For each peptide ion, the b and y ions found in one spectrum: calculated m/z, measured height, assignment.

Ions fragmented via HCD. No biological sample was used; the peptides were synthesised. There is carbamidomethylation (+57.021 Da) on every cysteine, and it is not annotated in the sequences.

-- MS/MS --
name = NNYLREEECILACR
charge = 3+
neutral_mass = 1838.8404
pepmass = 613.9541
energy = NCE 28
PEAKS
(175.1190,13) y1
(229.0931,21) b2
(260.1390,5) y4^2
(335.1496,5) y2
(392.1565,12) b3
(406.1867,45) y3
(519.2708,75) y4
(524.7383,3) b8^2
(604.7537,4) b9^2
(632.3549,25) y5
(668.3109,22) y10^2
(724.8528,58) y11^2
(792.3855,20) y6
(806.3845,100) y12^2
(863.4060,18) y13^2
(919.4268,5) b7
(1048.4694,13) b8
(1208.5001,11) b9

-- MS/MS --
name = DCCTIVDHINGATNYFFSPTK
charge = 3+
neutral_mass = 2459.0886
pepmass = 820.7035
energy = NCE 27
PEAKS
(147.1128,11) y1
(276.0649,47) b2
(345.2133,18) y3
(432.2453,12) y4
(436.0955,14) b3
(537.1432,5) b4
(579.3137,12) y5
(643.2686,4) b11^2
(726.3821,28) y6
(729.3110,3) b13^2
(798.8939,10) y14^2
(856.4073,22) y15^2
(889.4454,15) y7
(905.9416,41) y16^2
(962.4836,40) y17^2
(1003.4883,15) y8
(1013.0074,56) y18^2
(1093.0228,100) y19^2
(1104.5360,22) y9
(1232.5946,15) y11
(1346.6376,20) y12
(1459.7216,5) y13

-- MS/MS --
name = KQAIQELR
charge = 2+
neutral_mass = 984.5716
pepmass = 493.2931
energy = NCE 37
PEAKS
(175.1190,24) y1
(257.1608,5) b2
(288.2030,16) y2
(328.1979,2) b3
(417.2456,7) y3
(441.2820,1) b4
(545.3042,21) y4
(658.3882,26) y5
(698.3832,1) b6
(729.4254,100) y6
(811.4672,1) b7
(857.4839,54) y7

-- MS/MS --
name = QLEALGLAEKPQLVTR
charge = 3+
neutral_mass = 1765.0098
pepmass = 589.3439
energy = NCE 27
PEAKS
(175.1190,1) y1
(242.1499,9) b2
(276.1666,1) y2
(357.2189,6) y6^2
(371.1925,6) b3
(375.2350,1) y3
(421.2664,6) y7^2
(442.2296,2) b4
(485.7876,4) y8^2
(488.3191,1) y4
(521.3062,24) y9^2
(555.3137,2) b5
(577.8482,12) y10^2
(606.3589,100) y11^2
(612.3351,1) b6
(616.3777,1) y5
(662.9010,28) y12^2
(696.3983,1) b13^2
(698.4196,22) y13^2
(713.4304,26) y6
(725.4192,1) b7
(762.9409,31) y14^2
(796.4564,1) b8
(819.4828,4) y15^2
(841.5254,3) y7
(925.4989,1) b9
(970.5680,2) y8
(1041.6051,2) y9
(1154.6892,1) y10
(1211.7107,1) y11

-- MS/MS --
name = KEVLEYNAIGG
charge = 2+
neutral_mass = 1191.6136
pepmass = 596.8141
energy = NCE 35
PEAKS
(133.0608,52) y2
(246.1448,20) y3
(258.1448,8) b2
(300.1736,1) b5^2
(317.1819,2) y4
(357.2133,16) b3
(381.7053,2) b6^2
(431.2249,1) y5
(438.7267,12) b7^2
(470.2973,19) b4
(474.2453,29) b8^2
(599.3399,48) b5
(762.4033,35) b6
(876.4462,56) b7
(947.4833,100) b8
(1060.5674,6) b9

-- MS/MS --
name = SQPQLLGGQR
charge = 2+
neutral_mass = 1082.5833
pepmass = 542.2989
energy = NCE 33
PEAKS
(175.1190,9) y1
(216.0979,39) b2
(303.1775,1) y2
(313.1506,1) b3
(360.1990,3) y3
(386.2272,1) y7^2
(417.2205,25) y4
(434.7536,100) y8^2
(530.3045,24) y5
(554.2933,2) b5
(643.3886,35) y6
(771.4471,12) y7
(868.4999,93) y8

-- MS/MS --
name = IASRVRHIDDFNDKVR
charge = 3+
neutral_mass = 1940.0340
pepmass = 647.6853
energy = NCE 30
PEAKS
(175.1190,46) y1
(185.1284,7) b2
(274.1874,4) y2
(342.2192,12) b6^2
(389.7140,2) y6^2
(402.2823,64) y3
(410.7487,3) b7^2
(428.2616,4) b4
(467.2907,5) b8^2
(517.3093,4) y4
(524.8041,92) b9^2
(582.3176,100) b10^2
(629.8124,13) y10^2
(631.3522,5) y5
(655.8518,2) b11^2
(683.4311,6) b6
(707.8629,3) y11^2
(712.8733,8) b12^2
(757.3972,3) y12^2
(770.3868,88) b13^2
(778.4206,44) y6
(834.4343,17) b14^2
(883.9684,16) b15^2
(893.4476,37) y7
(1008.4745,13) y8
(1258.6174,3) y10

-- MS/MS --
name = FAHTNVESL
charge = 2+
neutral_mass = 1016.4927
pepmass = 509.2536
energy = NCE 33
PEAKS
(110.0706,16) immonium H
(132.1019,69) y1
(219.1339,100) y2
(229.1133,3) b4^2
(286.1348,3) b5^2
(335.6690,2) b6^2
(356.1717,30) b3
(400.1903,1) b7^2
(443.7063,1) b8^2
(457.2194,16) b4
(571.2623,39) b5
(670.3307,56) b6
(799.3734,31) b7
(886.4053,10) b8

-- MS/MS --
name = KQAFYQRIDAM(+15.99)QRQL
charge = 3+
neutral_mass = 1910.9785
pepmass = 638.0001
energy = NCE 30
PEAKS
(132.1019,1) y1
(257.1608,3) b2
(260.1605,1) y2
(328.1979,2) b3
(461.7483,1) b7^2
(475.2664,1) b4
(544.3202,1) y4
(573.8060,2) y9^2
(575.8038,3) b9^2
(611.3224,9) b10^2
(638.3297,100) b5
(719.3670,6) y11^2
(762.3927,6) y6
(792.9012,13) y12^2
(828.4197,54) y13^2
(877.4196,2) y7
(892.4490,39) y14^2

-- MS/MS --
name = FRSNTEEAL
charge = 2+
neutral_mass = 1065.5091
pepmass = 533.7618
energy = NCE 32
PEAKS
(132.1019,41) y1
(203.1390,27) y2
(303.6534,2) b5^2
(304.1768,3) b2
(332.1816,1) y3
(368.1747,4) b6^2
(432.6960,4) b7^2
(468.2145,1) b8^2
(505.2518,7) b4
(562.2719,2) y5
(606.2994,17) b5
(735.3420,46) b6
(864.3846,100) b7
(919.4479,1) y8
(935.4218,35) b8

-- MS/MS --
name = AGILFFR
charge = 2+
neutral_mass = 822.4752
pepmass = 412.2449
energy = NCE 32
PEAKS
(129.0659,5) b2
(175.1190,21) y1
(242.1499,14) b3
(291.6736,1) y4^2
(322.1874,13) y2
(355.2340,1) b4
(469.2558,65) y3
(582.3398,100) y4
(695.4239,9) y5
(752.4454,18) y6

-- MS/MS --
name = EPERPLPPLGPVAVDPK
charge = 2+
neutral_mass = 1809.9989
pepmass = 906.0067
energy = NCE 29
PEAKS
(147.1128,6) y1
(227.1026,1) b2
(244.1656,100) y2
(359.1925,6) y3
(458.2609,1) y4
(512.2463,5) b4
(529.2980,3) y5
(543.8007,1) b10^2
(592.3271,1) b11^2
(641.8613,3) b12^2
(677.3799,5) b13^2
(722.3832,7) b6
(726.9141,1) b14^2
(728.4377,1) y14^2
(782.4407,3) y8
(784.4276,4) b15^2
(841.4854,15) y16^2
(1029.5728,5) b9
(1086.5942,5) b10
(1089.6302,6) y11
(1282.7155,3) b12
(1299.7671,3) y13
(1353.7526,3) b13
(1452.8209,6) b14
(1567.8479,73) b15